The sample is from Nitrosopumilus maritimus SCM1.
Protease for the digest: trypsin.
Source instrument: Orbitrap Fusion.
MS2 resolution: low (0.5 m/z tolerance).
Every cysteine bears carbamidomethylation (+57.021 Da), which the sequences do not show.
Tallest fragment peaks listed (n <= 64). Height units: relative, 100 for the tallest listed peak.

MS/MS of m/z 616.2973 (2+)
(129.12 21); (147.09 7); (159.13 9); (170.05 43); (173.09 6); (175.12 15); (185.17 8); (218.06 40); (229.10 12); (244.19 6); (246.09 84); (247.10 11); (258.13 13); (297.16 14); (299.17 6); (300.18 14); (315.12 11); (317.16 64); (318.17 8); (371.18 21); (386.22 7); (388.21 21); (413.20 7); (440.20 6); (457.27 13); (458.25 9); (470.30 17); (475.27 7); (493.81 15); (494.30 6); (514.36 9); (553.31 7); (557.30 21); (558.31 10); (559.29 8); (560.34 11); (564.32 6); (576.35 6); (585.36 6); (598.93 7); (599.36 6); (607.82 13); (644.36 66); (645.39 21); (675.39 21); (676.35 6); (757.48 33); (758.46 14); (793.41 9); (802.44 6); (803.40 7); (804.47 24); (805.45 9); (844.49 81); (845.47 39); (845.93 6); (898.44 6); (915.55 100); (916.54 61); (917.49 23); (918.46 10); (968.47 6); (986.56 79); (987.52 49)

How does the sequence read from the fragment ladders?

The precursor ion (m/z 616.2973, charge 2+) has a neutral mass of 1230.580 Da.

Reading from the C-terminal end, the y series starts at water plus a proton (19.018):
y1 175.12: +156.10 = R
y3 413.20: +238.08 = possibly H + T (order not shown)
y4 470.30: +57.10 = G
y5 557.30: +87.00 = S
y6 644.36: +87.06 = S
y7 757.48: +113.12 = L/I
y8 844.49: +87.01 = S
y9 915.55: +71.06 = A
y10 986.56: +71.01 = A
Remaining mass between the last y ion and MH+: 245.03 = possibly M + N (order not shown)

b ions read from the N-terminal end; the starting point is a proton (1.007):
b2 246.09: +245.08 = possibly M + N (order not shown)
b3 317.16: +71.07 = A
b4 388.21: +71.05 = A
b5 475.27: +87.06 = S
b7 675.39: +200.12 = possibly A + E, or L/I + S, or T + V (order not shown)

Putting the steps together: <gap 245.08>AASLSSG<gap 238.08>R. This is not a full sequence. L = Leu or Ile.

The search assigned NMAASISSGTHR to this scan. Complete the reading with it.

Gap 245.08 -> NM (245.083)
Gap 238.08 -> TH (238.107)
The whole peptide comes to 1230.578 Da, against 1230.580 measured.

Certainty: 0.99
Labelled peaks: 175.12 y(1), 218.06 a(2), 229.10 b(2)-NH3, 246.09 b(2), 299.17 b(3)-H2O, 300.18 b(3)-NH3, 317.16 b(3), 371.18 b(4)-NH3, 388.21 b(4), 413.20 y(3), 457.27 b(5)-H2O, 470.30 y(4), 475.27 b(5), 493.81 y(10)^2, 557.30 y(5), 558.31 y(5) iso1, 560.34 a(6), 644.36 y(6), 645.39 y(6) iso1, 675.39 b(7), 676.35 b(7) iso1, 757.48 y(7), 758.46 y(7) iso1, 802.44 b(9)-NH3, 844.49 y(8), 845.47 y(8) iso1, 898.44 y(9)-NH3, 915.55 y(9), 916.54 y(9) iso1, 968.47 y(10)-H2O, 986.56 y(10), 987.52 y(10) iso1